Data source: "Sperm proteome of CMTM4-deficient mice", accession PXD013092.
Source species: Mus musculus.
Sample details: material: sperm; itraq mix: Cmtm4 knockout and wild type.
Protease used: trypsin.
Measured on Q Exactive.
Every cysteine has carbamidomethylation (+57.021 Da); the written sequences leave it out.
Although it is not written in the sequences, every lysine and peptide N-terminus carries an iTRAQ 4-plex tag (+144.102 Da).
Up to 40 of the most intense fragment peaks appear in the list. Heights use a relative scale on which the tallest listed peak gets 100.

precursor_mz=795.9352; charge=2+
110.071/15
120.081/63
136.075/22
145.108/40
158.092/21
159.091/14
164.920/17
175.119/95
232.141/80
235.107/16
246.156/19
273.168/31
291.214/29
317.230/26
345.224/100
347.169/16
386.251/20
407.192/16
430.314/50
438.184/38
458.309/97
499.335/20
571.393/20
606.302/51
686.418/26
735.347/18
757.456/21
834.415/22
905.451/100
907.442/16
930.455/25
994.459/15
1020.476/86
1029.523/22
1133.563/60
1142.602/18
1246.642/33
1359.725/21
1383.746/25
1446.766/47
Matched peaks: {"y1": 175.119, "y5": 606.302, "y6": 735.347, "y7": 834.415, "y8": 905.451, "y9": 1020.476, "y10": 1133.563, "y11": 1246.642, "y12": 1359.725, "b1": 232.141, "b2": 345.224, "b3": 458.309, "b4": 571.393, "b5": 686.418, "b6": 757.456, "y1-NH3": 158.092, "a2": 317.230, "a3": 430.314, "cleaved tag": 145.108}
First choice: SLLIN[Deamidated]AVEASCIR (99%)
Modifications: deamidation on N5
Calculated mass: 1589.8569 Da
Error: -0.6 ppm
Explained intensity: 66%
Bond coverage: 9 of 12
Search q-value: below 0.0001
Measured neutral mass: 1589.856 Da